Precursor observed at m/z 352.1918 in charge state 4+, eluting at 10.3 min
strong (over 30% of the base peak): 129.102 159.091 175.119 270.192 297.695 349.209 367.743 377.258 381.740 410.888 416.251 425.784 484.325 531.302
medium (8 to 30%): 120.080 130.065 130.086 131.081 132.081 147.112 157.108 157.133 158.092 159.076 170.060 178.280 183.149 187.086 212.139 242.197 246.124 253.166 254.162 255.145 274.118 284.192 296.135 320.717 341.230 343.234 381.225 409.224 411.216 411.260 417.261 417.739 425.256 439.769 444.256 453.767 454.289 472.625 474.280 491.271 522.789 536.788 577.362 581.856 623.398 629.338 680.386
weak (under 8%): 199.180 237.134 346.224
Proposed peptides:
  ASWNLHPRPTAR (prob. 0.99)
Modifications: none
Calculated mass: 1404.7375 Da
Error: +0.4 ppm
Share of listed intensity explained: 28%
Bonds covered: 7 of 11
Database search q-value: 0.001
Order not fixed by the main ion series: A1-S2, P7-R8, P9-A11
Labelled peaks:
131.08 → a2
157.11 → y1-H2O
158.09 → y1-NH3
159.08 → b2
159.09 → immonium W
175.12 → y1
349.21 → y6^2+
409.22 → y7-NH3^2+
411.22 → b11^3+
417.74 → y7^2+
444.26 → y4
474.28 → y8^2+
522.79 → y9-NH3^2+
531.30 → y9^2+
680.39 → y6-NH3

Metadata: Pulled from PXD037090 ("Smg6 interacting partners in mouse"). Organism(s): Mus musculus. Recorded for this sample: material: chromatoid body from testis; genotype: Smg6 germ-cell conditional knockout (Ngn3-Cre); extract: DDX4 immunoprecipitation (chromatoid body isolation). Enzymatic digestion was performed using trypsin. The peptide ions were fragmented by HCD; the mass spectrometer was LTQ Orbitrap Elite.